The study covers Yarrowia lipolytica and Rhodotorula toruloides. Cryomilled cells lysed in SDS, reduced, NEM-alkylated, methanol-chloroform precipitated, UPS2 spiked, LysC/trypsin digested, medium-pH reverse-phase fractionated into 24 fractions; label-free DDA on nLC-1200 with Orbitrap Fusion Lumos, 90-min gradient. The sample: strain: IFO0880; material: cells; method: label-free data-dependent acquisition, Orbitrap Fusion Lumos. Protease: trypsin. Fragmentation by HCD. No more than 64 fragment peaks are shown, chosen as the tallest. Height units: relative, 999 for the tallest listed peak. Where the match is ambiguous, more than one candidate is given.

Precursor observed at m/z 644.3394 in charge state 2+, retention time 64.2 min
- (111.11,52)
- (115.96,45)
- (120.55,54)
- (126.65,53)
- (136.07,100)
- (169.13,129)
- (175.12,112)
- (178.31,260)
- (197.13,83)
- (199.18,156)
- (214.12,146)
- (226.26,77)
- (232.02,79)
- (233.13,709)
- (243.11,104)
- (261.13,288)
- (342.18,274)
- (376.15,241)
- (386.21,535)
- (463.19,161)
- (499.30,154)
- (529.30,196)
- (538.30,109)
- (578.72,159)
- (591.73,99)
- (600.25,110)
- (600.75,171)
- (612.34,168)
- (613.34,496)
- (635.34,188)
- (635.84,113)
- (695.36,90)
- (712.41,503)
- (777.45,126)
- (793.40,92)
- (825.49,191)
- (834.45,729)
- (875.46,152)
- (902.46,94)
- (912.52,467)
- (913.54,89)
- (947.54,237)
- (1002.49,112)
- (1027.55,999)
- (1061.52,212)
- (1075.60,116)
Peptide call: M(+15.99)LDSLVNLPNR
Estimated confidence: very high
Modified residues: oxidation on M1 | Precursor mass error: -0.8 ppm | Explained intensity: 54% | Bond coverage: 8 of 10 | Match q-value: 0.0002 | Residues the ladder does not order: M1-L2, P9-N10
Labelled peaks: y1 175.12 | b2-CH4SO 197.13 | int(VN) 214.12 | a2 233.13 | b2 261.13 | b3 376.15 | y3 386.21 | b4 463.19 | y4 499.30 | precursor-CH4SO 2+ 612.34 | y5 613.34 | y6 712.41 | y7 825.49 | b8 902.46 | y8 912.52 | y9 1027.55